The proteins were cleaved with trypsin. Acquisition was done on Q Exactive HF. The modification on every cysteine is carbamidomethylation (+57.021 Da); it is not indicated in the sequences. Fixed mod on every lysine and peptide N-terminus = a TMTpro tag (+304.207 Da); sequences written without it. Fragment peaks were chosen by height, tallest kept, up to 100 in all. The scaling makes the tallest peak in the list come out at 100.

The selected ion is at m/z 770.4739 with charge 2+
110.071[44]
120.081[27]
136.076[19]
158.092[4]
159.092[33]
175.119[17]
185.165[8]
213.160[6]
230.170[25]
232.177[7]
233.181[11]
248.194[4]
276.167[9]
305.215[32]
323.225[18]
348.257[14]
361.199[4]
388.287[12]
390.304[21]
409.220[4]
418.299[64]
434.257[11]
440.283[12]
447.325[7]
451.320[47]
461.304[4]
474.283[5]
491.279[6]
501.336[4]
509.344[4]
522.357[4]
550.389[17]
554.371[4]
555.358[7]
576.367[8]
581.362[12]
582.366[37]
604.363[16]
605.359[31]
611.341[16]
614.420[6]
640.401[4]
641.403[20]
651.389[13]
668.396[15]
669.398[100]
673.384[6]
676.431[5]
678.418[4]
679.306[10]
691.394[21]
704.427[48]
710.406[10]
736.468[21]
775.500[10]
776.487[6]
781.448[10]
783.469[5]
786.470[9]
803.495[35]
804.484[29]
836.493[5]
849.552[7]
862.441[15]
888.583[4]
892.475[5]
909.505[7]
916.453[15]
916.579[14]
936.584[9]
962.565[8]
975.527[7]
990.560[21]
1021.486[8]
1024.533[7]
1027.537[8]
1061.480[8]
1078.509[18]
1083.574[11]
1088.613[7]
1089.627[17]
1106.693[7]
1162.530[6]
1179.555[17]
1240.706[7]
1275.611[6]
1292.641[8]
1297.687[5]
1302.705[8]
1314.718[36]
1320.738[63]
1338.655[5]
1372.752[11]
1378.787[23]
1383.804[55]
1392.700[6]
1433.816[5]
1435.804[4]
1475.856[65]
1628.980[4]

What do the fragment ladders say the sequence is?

Since the precursor at m/z 770.4739 has charge 2+, its neutral mass is 1538.933 Da.

y ladder as read from the C-terminus, with water plus a proton (19.018) as the base:
y1 451.320: +432.302 = K(+304.21)
y2 550.389: +99.069 = V
y3 736.468: +186.079 = W
y4 849.552: +113.084 = L/I
y5 936.584: +87.032 = S
y7 1106.693: +170.109 = possibly A + V, or G + L/I
Taking the last y ion from MH+ leaves 433.25 = E with the terminal +304.21

From the N-terminus, the b series, with one proton (1.007) as its origin:
b1 434.257: +433.250 = E with the terminal +304.21
b2 491.279: +57.022 = G
b3 604.363: +113.084 = L/I
b4 691.394: +87.031 = S
b5 804.484: +113.090 = L/I
b6 990.560: +186.076 = W
b7 1089.627: +99.067 = V
Delta (MH+ - H2O - last b): 432.30 = K(+304.21)

So the match is EGLSLWVK, and its mass works out to 1538.932 Da. These steps cannot tell L from I.

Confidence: 99%
Annotation:
159.092: W immonium
305.215: cleaved tag
434.257: b1
451.320: y1
491.279: b2
550.389: y2
576.367: a3
604.363: b3
673.384: b4-H2O
691.394: b4
736.468: y3
776.487: a5
786.470: b5-H2O
804.484: b5
849.552: y4
936.584: y5
962.565: a6
990.560: b6
1089.627: b7
1106.693: y7